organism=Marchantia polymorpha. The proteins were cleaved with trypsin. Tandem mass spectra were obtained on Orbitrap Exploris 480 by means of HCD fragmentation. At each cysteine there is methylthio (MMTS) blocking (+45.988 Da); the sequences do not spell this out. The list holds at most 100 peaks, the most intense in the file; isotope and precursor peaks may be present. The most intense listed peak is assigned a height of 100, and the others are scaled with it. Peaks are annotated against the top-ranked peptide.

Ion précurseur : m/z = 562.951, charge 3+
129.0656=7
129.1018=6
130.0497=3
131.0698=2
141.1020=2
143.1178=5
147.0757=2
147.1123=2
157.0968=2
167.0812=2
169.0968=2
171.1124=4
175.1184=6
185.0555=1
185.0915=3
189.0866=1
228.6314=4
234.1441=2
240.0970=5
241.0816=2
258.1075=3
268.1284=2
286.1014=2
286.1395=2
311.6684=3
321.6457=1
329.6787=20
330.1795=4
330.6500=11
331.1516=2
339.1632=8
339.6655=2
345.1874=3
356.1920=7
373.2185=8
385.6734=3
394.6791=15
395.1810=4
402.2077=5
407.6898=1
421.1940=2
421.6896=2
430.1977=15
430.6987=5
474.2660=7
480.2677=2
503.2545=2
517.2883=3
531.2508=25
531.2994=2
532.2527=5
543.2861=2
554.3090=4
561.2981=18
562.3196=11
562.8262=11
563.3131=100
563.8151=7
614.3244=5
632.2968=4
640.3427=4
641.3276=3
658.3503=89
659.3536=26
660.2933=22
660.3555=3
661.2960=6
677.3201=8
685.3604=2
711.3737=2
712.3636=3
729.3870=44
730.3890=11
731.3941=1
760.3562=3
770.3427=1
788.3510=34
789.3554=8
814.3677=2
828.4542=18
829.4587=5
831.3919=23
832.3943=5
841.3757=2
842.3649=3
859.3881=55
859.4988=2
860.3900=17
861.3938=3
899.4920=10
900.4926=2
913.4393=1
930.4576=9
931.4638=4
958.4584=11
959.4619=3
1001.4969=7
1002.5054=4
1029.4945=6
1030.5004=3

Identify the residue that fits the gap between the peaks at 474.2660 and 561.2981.
The gap is 87.0321, which matches serine (S), residue mass 87.0320.

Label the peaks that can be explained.
175.12,y1 +R
373.22,y3 +PT
474.27,y4 +T
561.30,y5 +S
658.35,y6 +P
329.68,y6++
729.39,y7 +A
828.45,y8 +V
899.49,y9 +A
345.19,b3 +RST
402.21,b4 +G
531.25,b5 +E
660.29,b6 +E
330.65,b6++
788.35,b7 +Q
394.68,b7++
859.39,b8 +A
430.20,b8++
958.46,b9 +V
1029.49,b10 +A
356.19,y3-NH3
228.63,y4-H2O++
543.29,y5-H2O
640.34,y6-H2O
641.33,y6-NH3
711.37,y7-H2O
712.36,y7-NH3
321.65,b6-H2O++
770.34,b7-H2O
385.67,b7-H2O++
841.38,b8-H2O
842.36,b8-NH3
421.19,b8-H2O++
503.25,a5
632.30,a6
760.36,a7
831.39,a8
930.46,a9
1001.50,a10
141.10,internal-AP-CO
143.12,internal-AV-CO
157.10,internal-PS-CO
167.08,internal-PS-H2O
169.10,internal-AP
171.11,internal-AV
185.09,internal-PS
189.09,internal-ST
240.10,internal-EQ-H2O
258.11,internal-EQ
268.13,internal-PST-H2O
286.14,internal-PST
330.18,y6++ isotope
331.15,b6++ isotope
395.18,b7++ isotope
430.70,b8++ isotope
532.25,b5 isotope
659.35,y6 isotope
660.36,y6 2nd isotope
661.30,b6 isotope
730.39,y7 isotope
731.39,y7 2nd isotope
789.36,b7 isotope
829.46,y8 isotope
832.39,a8 isotope
860.39,b8 isotope
861.39,b8 2nd isotope
900.49,y9 isotope
931.46,a9 isotope
959.46,b9 isotope
1002.51,a10 isotope
1030.50,b10 isotope

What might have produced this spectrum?
RSTGEEQAVAPSTPTR [confident]

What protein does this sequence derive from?
RIN4 pathogenic type III effector avirulence factor Avr cleavage site domain-containing protein (AXG93_4689s1490, A0A176WMZ1), residues 200 to 215; it is shared, with other genes numbering 1.